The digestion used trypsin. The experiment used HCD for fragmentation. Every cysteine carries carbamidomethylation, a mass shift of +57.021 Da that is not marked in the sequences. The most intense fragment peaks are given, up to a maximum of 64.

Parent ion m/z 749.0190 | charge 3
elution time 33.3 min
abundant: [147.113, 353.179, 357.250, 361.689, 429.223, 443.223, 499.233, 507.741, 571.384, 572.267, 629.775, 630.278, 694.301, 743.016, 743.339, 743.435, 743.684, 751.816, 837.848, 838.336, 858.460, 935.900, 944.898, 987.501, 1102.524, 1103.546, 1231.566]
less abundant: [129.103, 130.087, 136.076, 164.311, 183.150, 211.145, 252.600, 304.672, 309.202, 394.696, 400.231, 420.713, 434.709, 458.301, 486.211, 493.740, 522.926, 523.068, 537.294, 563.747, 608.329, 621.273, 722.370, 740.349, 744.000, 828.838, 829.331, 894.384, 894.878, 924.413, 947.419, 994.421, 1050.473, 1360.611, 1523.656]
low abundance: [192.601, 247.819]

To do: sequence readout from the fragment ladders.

The precursor ion (m/z 749.0190, charge 3+) has a neutral mass of 2244.035 Da.

y-ion series, C-terminus onward, starting at 19.018 (water plus a proton):
y1 147.113: +128.095 = K
y3 357.250: +210.137 = possibly L/I + P
y4 458.301: +101.051 = T
y5 571.384: +113.083 = L/I
y7 743.435: +172.051 = possibly D + G
y8 858.460: +115.025 = a mass that would fit D
y9 987.501: +129.041 = E
y10 1102.524: +115.023 = D
y11 1231.566: +129.042 = E
y12 1360.611: +129.045 = E
y13 1523.656: +163.045 = Y
Mass difference, last y ion to MH+: 721.39 = an open gap

b series, reading in from the N-terminus, initial value a proton (1.007):
b 400.231: +399.224 = an open gap
b 537.294: +137.063 = H
b 608.329: +71.035 = A
b 722.370: +114.041 = N

Sequence with mass gaps: [gap 399.224]HANYEEDE[gap 115.025][gap 172.051]LT[gap 210.137]K. Each L may be isoleucine.

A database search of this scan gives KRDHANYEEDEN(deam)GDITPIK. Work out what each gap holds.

The gap of 399.224 is KRD, calculated 399.223.
The gap of 115.025 is N(deam), calculated 115.027.
The gap of 172.051 is GD, calculated 172.048.
The gap of 210.137 is PI, calculated 210.137.
Calculated mass 2244.029 Da; observed 2244.035 Da.

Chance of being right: 0.99
Peak identities: 129.103 -> y1-H2O, 130.087 -> y1-NH3, 136.076 -> immonium Y, 147.113 -> y1, 183.150 -> internal PI-CO, 211.145 -> internal PI, 304.672 -> b5++, 353.179 -> b6-NH3++, 357.250 -> y3, 361.689 -> b6++, 400.231 -> b3, 434.709 -> b7-NH3++, 443.223 -> b7++, 458.301 -> y4, 486.211 -> internal HANY, 499.233 -> b8-NH3++, 507.741 -> b8++, 537.294 -> b4, 563.747 -> b9-NH3++, 571.384 -> y5, 572.267 -> b9++, 608.329 -> b5, 621.273 -> b10-NH3++, 629.775 -> b10++, 630.278 -> b10++ iso1, 694.301 -> b11++, 722.370 -> b6, 743.016 -> parent-H2O+++, 743.339 -> parent-NH3+++, 743.435 -> y7, 751.816 -> b12++, 828.838 -> b14-H2O++, 829.331 -> b14-NH3++, 837.848 -> b14++, 858.460 -> y8, 894.384 -> b15++, 894.878 -> b15++ iso1, 935.900 -> b16-H2O++, 944.898 -> b16++, 987.501 -> y9, 1050.473 -> y18-NH3++, 1102.524 -> y10, 1231.566 -> y11, 1360.611 -> y12, 1523.656 -> y13